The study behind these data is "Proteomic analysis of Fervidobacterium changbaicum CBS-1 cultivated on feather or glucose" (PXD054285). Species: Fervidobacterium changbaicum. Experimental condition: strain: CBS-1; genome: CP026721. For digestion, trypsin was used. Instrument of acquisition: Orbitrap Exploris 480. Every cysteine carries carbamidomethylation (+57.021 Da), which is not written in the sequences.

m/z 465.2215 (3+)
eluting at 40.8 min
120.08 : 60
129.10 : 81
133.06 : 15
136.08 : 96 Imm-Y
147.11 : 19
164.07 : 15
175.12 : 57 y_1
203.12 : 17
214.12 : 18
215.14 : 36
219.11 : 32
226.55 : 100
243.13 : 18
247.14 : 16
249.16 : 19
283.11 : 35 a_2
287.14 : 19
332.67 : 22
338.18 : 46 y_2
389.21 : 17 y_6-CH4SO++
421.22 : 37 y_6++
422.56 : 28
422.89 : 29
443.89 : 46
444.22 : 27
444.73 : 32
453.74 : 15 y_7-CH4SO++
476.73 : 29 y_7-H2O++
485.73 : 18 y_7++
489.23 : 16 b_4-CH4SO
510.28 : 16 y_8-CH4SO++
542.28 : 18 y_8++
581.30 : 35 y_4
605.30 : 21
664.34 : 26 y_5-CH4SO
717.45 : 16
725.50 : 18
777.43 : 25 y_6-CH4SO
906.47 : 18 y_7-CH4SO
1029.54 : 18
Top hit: M(ox)YIELM(ox)DKYR
Posterior probability: 99%
Theoretical neutral mass: 1392.6418 Da; Explained intensity: 41%; Bond coverage: 6 of 9; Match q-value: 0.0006; Protein's organism: Fervidobacterium changbaicum; Observed mass: 1392.643 Da